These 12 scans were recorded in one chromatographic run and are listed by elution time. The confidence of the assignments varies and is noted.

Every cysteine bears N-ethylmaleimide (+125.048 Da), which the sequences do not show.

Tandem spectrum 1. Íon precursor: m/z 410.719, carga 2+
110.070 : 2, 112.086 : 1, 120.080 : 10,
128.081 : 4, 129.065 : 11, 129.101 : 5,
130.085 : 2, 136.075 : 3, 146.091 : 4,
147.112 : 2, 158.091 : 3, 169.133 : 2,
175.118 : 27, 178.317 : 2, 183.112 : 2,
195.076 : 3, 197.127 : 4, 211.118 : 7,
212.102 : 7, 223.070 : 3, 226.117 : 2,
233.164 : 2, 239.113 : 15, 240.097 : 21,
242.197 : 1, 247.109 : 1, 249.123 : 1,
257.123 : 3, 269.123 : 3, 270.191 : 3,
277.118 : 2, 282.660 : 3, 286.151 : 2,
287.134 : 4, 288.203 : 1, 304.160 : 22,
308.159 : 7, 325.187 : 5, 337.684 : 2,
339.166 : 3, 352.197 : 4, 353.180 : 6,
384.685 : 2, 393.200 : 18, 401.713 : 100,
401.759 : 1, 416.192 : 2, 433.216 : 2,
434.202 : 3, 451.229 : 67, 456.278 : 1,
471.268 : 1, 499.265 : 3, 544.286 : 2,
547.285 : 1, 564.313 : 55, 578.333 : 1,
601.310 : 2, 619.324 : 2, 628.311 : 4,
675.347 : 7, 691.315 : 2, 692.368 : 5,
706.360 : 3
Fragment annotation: 401.713 -> precursor-18^2; 451.229 -> y3; 564.313 -> y4; 175.118 -> y1; 304.160 -> y2; 239.113 -> b4-18; 129.065 -> b2; 120.080 -> imm F; 675.347 -> y6-17; 692.368 -> y6; 628.311 -> b7-18; 352.197 -> b5-18; 287.134 -> y2-17; 158.091 -> a3; 499.265 -> b6-18; 282.660 -> y4^2; 434.202 -> y3-17; 257.123 -> b4; 277.118 -> internal-FE; 286.151 -> y2-18; 337.684 -> y6-18^2; 433.216 -> y3-18; 112.086 -> imm R-17; 547.285 -> y4-17; 249.123 -> internal-FE-28
Candidate peptides:
1) AGGALFER [0.45]
2) AGGAFLER [0.30]
Two adjacent residues could be the other way round.

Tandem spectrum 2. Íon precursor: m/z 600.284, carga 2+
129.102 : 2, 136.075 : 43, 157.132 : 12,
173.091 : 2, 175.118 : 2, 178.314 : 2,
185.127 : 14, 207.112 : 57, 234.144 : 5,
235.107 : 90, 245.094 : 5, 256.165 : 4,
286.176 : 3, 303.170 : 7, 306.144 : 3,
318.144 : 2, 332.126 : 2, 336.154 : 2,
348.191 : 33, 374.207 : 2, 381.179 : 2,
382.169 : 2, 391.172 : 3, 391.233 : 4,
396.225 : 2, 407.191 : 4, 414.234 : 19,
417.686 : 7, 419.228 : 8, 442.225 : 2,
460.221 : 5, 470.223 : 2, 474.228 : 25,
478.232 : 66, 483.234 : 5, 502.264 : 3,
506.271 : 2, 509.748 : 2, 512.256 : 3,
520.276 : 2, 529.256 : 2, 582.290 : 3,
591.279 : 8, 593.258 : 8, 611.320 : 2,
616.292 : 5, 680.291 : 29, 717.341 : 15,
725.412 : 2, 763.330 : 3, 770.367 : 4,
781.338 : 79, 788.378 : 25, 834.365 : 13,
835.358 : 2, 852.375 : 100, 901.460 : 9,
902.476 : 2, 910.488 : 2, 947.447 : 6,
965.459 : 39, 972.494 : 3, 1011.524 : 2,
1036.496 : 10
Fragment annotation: 852.375 -> y8; 235.107 -> b2; 781.338 -> y7; 478.232 -> y4; 207.112 -> a2; 136.075 -> imm Y; 965.459 -> y9; 348.191 -> b3; 680.291 -> y6; 788.378 -> y8-64; 474.228 -> y9-18^2; 414.234 -> y4-64; 717.341 -> y7-64; 185.127 -> internal-AI; 834.365 -> y8-18; 157.132 -> internal-AI-28; 1036.496 -> y10; 901.460 -> y9-64; 591.279 -> precursor-18^2; 593.258 -> y5; 419.228 -> b4; 417.686 -> y8-18^2; 947.447 -> y9-18; 483.234 -> y9^2; 234.144 -> y2; 616.292 -> y6-64; 245.094 -> internal-PM[Oxidation]; 460.221 -> y4-18; 391.233 -> a4; 256.165 -> internal-AIA; 502.264 -> b5-18; 972.494 -> y10-64; 763.330 -> y7-18; 391.172 -> y7^2; 286.176 -> internal-IAT; 381.179 -> y3; 509.748 -> y10-18^2; 173.091 -> internal-AT; 382.169 -> y7-18^2; 529.256 -> y5-64; 520.276 -> b5; 129.102 -> y1-18; 332.126 -> internal-PM[Oxidation]S
Candidate peptides:
1) YAIATSDPM[Oxidation]SK [0.99]
Elemental formula: C51H82N12O19S; Order taken from the database: S10-K11

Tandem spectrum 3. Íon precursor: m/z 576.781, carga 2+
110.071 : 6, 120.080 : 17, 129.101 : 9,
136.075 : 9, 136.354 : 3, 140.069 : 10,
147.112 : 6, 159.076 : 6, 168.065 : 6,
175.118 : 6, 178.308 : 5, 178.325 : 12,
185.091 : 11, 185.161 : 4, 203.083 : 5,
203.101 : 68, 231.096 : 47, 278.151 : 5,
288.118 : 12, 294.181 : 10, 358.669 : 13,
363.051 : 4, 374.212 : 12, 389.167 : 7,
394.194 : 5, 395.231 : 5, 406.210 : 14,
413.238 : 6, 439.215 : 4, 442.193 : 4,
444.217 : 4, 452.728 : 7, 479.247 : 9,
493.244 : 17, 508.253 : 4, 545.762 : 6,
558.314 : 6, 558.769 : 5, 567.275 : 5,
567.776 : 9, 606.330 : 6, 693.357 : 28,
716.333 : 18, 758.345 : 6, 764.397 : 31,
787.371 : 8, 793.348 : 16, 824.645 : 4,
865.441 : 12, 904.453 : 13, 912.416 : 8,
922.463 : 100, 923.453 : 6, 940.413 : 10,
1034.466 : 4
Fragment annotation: 922.463 -> y10; 203.101 -> a2; 231.096 -> b2; 764.397 -> y8; 693.357 -> y7; 493.244 -> y5; 406.210 -> y4; 904.453 -> y10-18; 865.441 -> y9; 288.118 -> b3; 567.776 -> precursor-18^2; 129.101 -> y1-18; 389.167 -> b4; 452.728 -> y10-18^2; 606.330 -> y6; 147.112 -> y1; 159.076 -> internal-GT; 278.151 -> y2; 203.083 -> internal-AM; 442.193 -> b5-18; 1034.466 -> y11-17
Candidate peptides:
1) TEGTASISGAMK [0.99]
Elemental formula: C46H81N13O19S; Source protein: Proteophosphoglycan ppg4 (AAT19DRAFT_8665, A0A2T0AHV2); Order taken from the database: T1-E2, G9-A10

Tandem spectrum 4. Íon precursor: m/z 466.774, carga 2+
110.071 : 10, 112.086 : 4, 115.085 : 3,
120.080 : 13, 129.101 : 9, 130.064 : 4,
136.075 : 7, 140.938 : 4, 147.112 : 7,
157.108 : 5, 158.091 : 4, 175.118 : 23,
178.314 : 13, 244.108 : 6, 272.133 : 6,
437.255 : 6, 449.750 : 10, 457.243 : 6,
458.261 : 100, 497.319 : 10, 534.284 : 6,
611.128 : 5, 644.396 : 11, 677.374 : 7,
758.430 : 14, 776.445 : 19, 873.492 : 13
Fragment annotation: 458.261 -> precursor-17^2; 175.118 -> y1; 776.445 -> y6; 758.430 -> b6; 120.080 -> imm F; 644.396 -> b5; 497.319 -> b4; 677.374 -> y5; 272.133 -> y2-17; 157.108 -> y1-18; 158.091 -> y1-17; 112.086 -> imm R-17
Candidate peptides:
1) RVQLFNR [0.98]
Elemental formula: C41H69N15O10; Order taken from the database: Q3-L4

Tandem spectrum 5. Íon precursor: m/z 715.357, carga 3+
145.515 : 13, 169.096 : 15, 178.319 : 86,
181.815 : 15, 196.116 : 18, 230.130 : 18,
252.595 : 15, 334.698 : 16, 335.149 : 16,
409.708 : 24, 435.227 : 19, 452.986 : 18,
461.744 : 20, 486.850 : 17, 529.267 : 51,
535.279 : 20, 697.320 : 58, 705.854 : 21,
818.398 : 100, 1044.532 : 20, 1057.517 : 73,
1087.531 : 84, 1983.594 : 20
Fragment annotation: 818.398 -> y8; 1087.531 -> b11; 1057.517 -> y11; 529.267 -> y11^2; 409.708 -> y8^2; 535.279 -> y5; 435.227 -> b9-18^2; 169.096 -> internal-PA
Candidate peptides:
1) SRLPASSTSAEPAAPADSVSSR [0.60]

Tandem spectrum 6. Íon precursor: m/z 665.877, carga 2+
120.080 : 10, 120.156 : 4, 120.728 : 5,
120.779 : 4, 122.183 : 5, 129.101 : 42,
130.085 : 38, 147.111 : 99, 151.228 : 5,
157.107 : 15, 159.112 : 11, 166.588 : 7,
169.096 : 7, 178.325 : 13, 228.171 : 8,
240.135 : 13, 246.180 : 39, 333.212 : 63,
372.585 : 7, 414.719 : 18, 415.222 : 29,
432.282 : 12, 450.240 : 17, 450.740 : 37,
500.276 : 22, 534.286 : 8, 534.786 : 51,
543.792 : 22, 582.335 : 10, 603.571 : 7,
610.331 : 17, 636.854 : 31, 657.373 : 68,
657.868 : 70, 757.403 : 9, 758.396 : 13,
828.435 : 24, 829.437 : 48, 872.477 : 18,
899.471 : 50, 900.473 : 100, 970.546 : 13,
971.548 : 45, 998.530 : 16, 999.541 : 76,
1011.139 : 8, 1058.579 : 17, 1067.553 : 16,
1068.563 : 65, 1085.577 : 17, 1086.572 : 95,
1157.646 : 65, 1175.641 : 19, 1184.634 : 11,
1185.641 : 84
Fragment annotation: 147.111 -> y1; 657.373 -> precursor-17^2; 1068.563 -> b10-17; 333.212 -> y3; 534.786 -> b10-17^2; 899.471 -> b8; 129.101 -> y1-18; 246.180 -> y2; 130.085 -> y1-17; 828.435 -> b7; 414.719 -> b7^2; 610.331 -> b5; 450.240 -> b8^2; 1085.577 -> b10; 998.530 -> b9; 1067.553 -> b10-18; 970.546 -> a9; 432.282 -> y4; 1184.634 -> b11; 120.080 -> imm F; 582.335 -> a5; 757.403 -> b6; 534.286 -> b10-18^2; 228.171 -> y2-18
Candidate peptides:
1) RPLNEFAAVSVK [0.99]
Elemental formula: C60H99N17O17; Order taken from the database: R1-E5

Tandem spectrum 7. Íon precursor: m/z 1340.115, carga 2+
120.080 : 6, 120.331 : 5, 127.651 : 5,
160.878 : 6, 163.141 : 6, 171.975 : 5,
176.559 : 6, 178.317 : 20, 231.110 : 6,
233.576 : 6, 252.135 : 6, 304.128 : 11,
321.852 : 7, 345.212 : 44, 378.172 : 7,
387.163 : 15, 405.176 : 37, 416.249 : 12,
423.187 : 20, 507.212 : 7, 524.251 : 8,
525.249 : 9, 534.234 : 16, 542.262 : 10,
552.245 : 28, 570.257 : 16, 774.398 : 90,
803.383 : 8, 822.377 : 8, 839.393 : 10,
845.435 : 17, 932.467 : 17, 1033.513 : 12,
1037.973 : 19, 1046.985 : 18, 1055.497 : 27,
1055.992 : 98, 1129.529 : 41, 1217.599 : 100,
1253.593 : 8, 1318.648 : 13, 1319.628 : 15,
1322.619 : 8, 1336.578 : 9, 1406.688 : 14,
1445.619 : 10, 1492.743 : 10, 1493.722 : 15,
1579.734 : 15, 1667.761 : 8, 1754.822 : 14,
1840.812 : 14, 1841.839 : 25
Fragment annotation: 1217.599 -> y13; 774.398 -> y8; 345.212 -> y3; 405.176 -> b4-18; 552.245 -> b5-18; 1055.497 -> y23^2; 423.187 -> b4; 1046.985 -> y23-17^2; 932.467 -> y10; 845.435 -> y9; 570.257 -> b5; 1579.734 -> y17; 1318.648 -> y14; 416.249 -> y4; 1033.513 -> y11; 304.128 -> b3-18; 542.262 -> a5; 839.393 -> b8; 120.080 -> imm F
Candidate peptides:
1) SSFTFPTASSSSSSTPSTSAPSSSAPTK [0.90]
Elemental formula: C112H175N29O47; Source protein: BY PROTMAP: gi|472582241|gb|EMS19937.1| RanBP1 domain containing protein [Rhodosporidium toruloides NP11] gi|647399656|emb|CDR44554.1| RHTO0S09e06150g1_1 [Rhodosporidium toruloides] (FGENESH: predicted gene_11.90, A0A0K3CLA5); Order taken from the database: S1-T4, P6-A8, P16-S17, P21-S24, P26-K28

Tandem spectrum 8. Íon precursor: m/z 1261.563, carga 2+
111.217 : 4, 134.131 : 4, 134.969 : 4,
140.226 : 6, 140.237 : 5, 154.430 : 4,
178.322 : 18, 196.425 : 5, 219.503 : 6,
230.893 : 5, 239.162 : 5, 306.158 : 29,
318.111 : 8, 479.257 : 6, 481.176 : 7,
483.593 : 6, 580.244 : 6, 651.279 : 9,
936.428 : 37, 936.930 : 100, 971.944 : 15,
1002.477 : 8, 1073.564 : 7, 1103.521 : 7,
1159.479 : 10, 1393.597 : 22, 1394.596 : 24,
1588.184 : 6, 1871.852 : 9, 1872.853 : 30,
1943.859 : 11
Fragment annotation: 936.428 -> y18^2; 306.158 -> y2; 1394.596 -> y13 iso1; 1393.597 -> y13; 971.944 -> y19^2; 1159.479 -> y11; 1871.852 -> y18; 651.279 -> b6; 318.111 -> b3; 481.176 -> b4; 580.244 -> b5
Candidate peptides:
1) GMEYVAPGPVQPHGYGSGYGPDMR [0.90]
Elemental formula: C111H160N30O34S2; Order taken from the database: G1-E3, P7-Q11, P12-H13, G14-D22, M23-R24

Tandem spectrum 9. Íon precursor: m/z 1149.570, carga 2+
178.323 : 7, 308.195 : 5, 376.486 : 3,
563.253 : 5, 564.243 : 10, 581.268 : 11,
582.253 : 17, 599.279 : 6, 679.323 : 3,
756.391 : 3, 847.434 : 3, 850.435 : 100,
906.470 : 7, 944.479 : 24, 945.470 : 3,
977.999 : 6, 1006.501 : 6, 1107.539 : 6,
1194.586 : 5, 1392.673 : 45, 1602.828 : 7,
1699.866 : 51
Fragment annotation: 850.435 -> y17^2; 1699.866 -> y17; 1392.673 -> y14; 944.479 -> y10; 582.253 -> b7-17; 581.268 -> b7-18; 906.470 -> b10; 1602.828 -> y16; 599.279 -> b7; 1006.501 -> y21^2; 1107.539 -> y11; 977.999 -> y20^2; 308.195 -> internal-PPI; 1194.586 -> y12; 847.434 -> y9
Candidate peptides:
1) ANTGPSAPPIPTSYPPASTAASSR [0.90]
Elemental formula: C99H156N28O35; Source protein: Mechanosensitive ion channel protein (FGENESH: predicted gene_3.62, A0A0K3CB35); Order taken from the database: A1-T3, P5-A7, P9-I10, P11-T12, P16-R24

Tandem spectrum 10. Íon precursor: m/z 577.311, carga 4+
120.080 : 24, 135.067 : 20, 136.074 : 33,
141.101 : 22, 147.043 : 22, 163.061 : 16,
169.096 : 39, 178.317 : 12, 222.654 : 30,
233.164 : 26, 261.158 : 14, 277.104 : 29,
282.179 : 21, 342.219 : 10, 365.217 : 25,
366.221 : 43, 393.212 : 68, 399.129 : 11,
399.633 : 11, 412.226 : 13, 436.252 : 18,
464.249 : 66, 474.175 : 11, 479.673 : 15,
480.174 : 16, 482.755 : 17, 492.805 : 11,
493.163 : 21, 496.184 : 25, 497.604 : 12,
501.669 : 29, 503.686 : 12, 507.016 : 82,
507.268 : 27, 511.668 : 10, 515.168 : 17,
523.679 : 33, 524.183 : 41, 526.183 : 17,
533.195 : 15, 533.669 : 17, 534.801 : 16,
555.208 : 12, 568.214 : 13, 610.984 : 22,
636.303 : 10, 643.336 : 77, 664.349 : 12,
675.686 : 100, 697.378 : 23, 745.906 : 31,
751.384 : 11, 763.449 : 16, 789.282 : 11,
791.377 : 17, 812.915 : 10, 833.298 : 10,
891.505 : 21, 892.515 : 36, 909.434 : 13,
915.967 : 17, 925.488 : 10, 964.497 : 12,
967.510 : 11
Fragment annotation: 675.686 -> y18^3; 507.016 -> y18^4; 643.336 -> y17^3; 169.096 -> b2; 745.906 -> y13^2; 222.654 -> y3^2; 507.268 -> y18^4 iso1; 697.378 -> y12^2; 610.984 -> y16^3; 141.101 -> a2; 282.179 -> b3; 436.252 -> internal-QPPL; 915.967 -> y16^2; 534.801 -> y9^2; 964.497 -> y17^2; 497.604 -> y13^3
Candidate peptides:
1) APLPPPDQPPLDHLSTADLRR [0.90]
Elemental formula: C102H164N30O31; Order taken from the database: A1-P2, P6-Q8, P10-D12, H13-D18, L19-R21

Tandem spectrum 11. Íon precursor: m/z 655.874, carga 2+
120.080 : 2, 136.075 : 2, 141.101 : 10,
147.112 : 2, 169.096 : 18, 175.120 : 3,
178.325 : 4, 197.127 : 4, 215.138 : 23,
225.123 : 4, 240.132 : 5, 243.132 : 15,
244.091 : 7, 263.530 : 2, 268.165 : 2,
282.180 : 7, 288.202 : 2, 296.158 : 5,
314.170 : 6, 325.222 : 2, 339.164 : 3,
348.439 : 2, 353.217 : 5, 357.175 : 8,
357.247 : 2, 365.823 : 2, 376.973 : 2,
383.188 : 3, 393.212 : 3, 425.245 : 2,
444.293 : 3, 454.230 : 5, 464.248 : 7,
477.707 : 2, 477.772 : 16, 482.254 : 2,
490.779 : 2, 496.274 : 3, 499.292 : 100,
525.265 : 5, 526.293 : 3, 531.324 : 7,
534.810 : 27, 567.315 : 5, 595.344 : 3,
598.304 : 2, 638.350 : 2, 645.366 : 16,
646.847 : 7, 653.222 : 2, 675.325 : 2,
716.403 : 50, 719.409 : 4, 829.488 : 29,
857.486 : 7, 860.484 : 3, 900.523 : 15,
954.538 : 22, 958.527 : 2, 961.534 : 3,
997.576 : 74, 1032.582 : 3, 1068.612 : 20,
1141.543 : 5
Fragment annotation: 499.292 -> y10^2; 997.576 -> y10; 716.403 -> y7; 829.488 -> y8; 534.810 -> y11^2; 215.138 -> a2; 1068.612 -> y11; 169.096 -> internal-AP; 645.366 -> y6; 900.523 -> y9; 243.132 -> b2; 141.101 -> internal-AP-28; 464.248 -> b5-18; 531.324 -> y5; 282.180 -> internal-IAP; 314.170 -> b3; 240.132 -> internal-APA; 296.158 -> b3-18; 353.217 -> internal-IAPA; 225.123 -> b2-18; 444.293 -> y4; 393.212 -> b4-18; 595.344 -> b6; 175.120 -> y1; 526.293 -> y11-17^2; 490.779 -> y10-17^2; 288.202 -> y2
Candidate peptides:
1) EIAPAIANSGVLR [0.99]
Elemental formula: C57H99N17O18; Order taken from the database: E1-I2, G10-V11
Looks chimeric with: QDLPPAGGFAPIK [z=2] - 147.112 -> y1; 244.091 -> b2; 357.175 -> b3; 357.247 -> y3; 454.230 -> b4; 857.486 -> y9; 954.538 -> y10

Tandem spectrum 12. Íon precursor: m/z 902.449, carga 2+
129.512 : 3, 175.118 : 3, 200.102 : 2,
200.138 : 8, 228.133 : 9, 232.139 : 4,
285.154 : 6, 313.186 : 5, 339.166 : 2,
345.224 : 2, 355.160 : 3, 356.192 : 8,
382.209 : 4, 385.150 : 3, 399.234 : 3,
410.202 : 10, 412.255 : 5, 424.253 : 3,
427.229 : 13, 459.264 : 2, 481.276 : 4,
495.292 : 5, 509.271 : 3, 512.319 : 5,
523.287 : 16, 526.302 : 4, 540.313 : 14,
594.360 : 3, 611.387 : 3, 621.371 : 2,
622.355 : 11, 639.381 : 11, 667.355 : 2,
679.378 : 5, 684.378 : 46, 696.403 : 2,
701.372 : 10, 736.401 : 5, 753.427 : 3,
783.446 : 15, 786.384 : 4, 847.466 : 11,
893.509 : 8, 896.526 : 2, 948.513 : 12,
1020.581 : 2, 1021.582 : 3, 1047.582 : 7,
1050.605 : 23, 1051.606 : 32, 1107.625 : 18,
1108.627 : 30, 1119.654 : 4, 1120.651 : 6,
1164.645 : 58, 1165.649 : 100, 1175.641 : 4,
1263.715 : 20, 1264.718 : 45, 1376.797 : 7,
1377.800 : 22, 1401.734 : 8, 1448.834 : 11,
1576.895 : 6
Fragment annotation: 948.513 -> y8; 847.466 -> y7; 701.372 -> y12^2; 1401.734 -> y12; 1047.582 -> y9; 1175.641 -> y10; 385.150 -> b3-18; 175.118 -> y1; 621.371 -> y5
Candidate peptides:
1) WSEPEQVTPESFVLR [0.90]
Elemental formula: C82H122N20O26; Source protein: Peptidase S9, prolyl oligopeptidase (FGENESH: predicted gene_3.39, A0A0K3CAQ3); Order taken from the database: W1-E3, P4-E5, P9-E10, S11-L14

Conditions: Organisms in this study: Yarrowia lipolytica and Rhodotorula toruloides. Conditions of this sample: strain: IFO0880; material: cells; method: label-free data-dependent acquisition, Orbitrap Fusion Lumos. The digestion used trypsin. For these spectra the fragmentation method was HCD.